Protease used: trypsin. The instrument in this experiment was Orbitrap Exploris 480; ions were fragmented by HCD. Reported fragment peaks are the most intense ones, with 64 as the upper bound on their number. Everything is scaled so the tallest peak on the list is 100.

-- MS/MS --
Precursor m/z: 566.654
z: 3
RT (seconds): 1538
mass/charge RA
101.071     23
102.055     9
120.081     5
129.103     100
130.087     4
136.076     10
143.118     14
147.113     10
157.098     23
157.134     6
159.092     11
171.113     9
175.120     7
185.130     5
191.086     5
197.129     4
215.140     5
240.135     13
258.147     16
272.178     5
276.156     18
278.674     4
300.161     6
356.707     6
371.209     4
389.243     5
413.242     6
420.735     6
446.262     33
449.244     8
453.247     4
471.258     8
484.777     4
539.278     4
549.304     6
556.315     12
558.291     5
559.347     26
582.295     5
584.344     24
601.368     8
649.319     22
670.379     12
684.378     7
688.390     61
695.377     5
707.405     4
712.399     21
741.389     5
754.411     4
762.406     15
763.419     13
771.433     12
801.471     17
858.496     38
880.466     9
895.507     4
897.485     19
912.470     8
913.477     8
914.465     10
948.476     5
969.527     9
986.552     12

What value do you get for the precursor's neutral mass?
1696.940 Da [(m/z − 1.00728) × 3].

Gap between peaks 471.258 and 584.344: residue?
The peaks are 113.086 apart, matching leucine or isoleucine (L/I) with residue mass 113.084.

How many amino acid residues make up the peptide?
A total of 16 residues.

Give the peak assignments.
147.11 y1+ | 276.16 y2+ | 389.24 y3+ | 446.26 y4+ | 559.35 y5+ | 688.39 y6+ | 801.47 y7+ | 858.50 y8+ | 986.55 y9+ | 771.43 y14++ | 157.10 b2+ | 471.26 b5+ | 584.34 b6+ | 712.40 b7+ | 356.71 b7++ | 420.74 b8++ | 897.49 b9+ | 449.24 b9++ | 130.09 y1-NH3+ | 670.38 y6-H2O+ | 969.53 y9-NH3+ | 484.78 y9-H2O++ | 549.30 y10-NH3++ | 453.25 b5-H2O+ | 695.38 b7-NH3+ | 129.10 a2+ | 258.15 a3+ | 143.12 internal-GI-CO | 171.11 internal-GI | 413.24 internal-GIEI | 101.07 imm. Q | 102.06 imm. E

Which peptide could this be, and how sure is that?
1) GVEKGIQQGIEIGIEK (prob. 0.99)

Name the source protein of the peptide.
DUF4351 domain-containing protein (SAMN02745219_02160, A0A1M6I080, Desulfofundulus thermosubterraneus), residues 234 to 249.

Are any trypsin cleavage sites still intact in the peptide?
Yes, 1; the enzyme did not cut after K4.

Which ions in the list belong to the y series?
y1, y2, y3, y4, y5, y6, y7, y8, y9 and y14.